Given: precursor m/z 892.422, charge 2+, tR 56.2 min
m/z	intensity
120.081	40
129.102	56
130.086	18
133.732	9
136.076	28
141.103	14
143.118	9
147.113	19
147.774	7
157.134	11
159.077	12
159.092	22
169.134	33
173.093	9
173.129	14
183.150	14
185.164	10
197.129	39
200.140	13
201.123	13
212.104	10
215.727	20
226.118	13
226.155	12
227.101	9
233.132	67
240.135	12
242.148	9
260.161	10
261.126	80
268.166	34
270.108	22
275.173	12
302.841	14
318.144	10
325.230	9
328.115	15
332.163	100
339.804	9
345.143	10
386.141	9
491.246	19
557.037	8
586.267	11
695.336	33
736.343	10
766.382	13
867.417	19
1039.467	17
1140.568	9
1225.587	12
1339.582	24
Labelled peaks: {"y1": 147.113, "y3": 275.173, "y5": 491.246, "y7": 695.336, "y8": 766.382, "y9": 867.417, "y11": 1039.467, "y14": 1339.582, "b2": 261.126, "b3": 332.163, "y1-H2O": 129.102, "y1-NH3": 130.086, "y2-H2O": 200.140, "y2-NH3": 201.123, "b2-CH4SO": 197.129, "b3-CH4SO": 268.166, "a2": 233.132, "internal TA": 173.093, "internal AIG": 242.148, "F immonium": 120.081, "W immonium": 159.092}
Top hit: M[+15.9949]IAIGGWGDTAGFSEGAK
Confidence: 0.99
Elemental formula: C78H118N20O26S
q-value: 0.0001
Termini: one end was not made by the enzyme
Order not shown by the fragments: M1-I2, G5-W7, G8-D9, G12-F13, S14-E15, G16-A17

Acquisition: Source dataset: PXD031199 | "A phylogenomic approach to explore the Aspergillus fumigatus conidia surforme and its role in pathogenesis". Experimental condition: material: conidial surface peptides (trypsin shaving); medium: potato dextrose agar. Digested with trypsin. The instrument in this experiment was Q Exactive HF.